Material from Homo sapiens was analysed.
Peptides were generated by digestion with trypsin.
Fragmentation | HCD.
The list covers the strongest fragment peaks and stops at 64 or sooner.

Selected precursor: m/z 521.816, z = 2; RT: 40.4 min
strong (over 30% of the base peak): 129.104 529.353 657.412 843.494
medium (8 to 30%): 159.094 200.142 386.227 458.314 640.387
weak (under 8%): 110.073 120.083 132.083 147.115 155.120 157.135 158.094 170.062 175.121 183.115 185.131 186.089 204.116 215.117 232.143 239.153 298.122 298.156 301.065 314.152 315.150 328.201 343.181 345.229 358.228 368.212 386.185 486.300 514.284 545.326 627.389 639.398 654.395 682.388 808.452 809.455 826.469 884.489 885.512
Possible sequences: {"AKWQALLGR": "firm"}
Matched intensity: 68% | Organism: Homo sapiens | Residues whose order the peaks leave open: none
Ions assigned:
* 175.121 = y1 +R
* 232.143 = y2 +G
* 345.229 = y3 +L
* 458.314 = y4 +L
* 529.353 = y5 +A
* 657.412 = y6 +Q
* 843.494 = y7 +W
* 486.300 = y8++ +K
* 200.142 = b2 +AK
* 386.227 = b3 +W
* 514.284 = b4 +Q
* 158.094 = y1-NH3
* 215.117 = y2-NH3
* 328.201 = y3-NH3
* 640.387 = y6-NH3
* 826.469 = y7-NH3
* 183.115 = b2-NH3
* 368.212 = b3-H2O
* 358.228 = a3
* 157.135 = int. AL-CO
* 185.131 = int. AL
* 315.150 = int. WQ
* 386.185 = int. WQA
* 159.094 = W immonium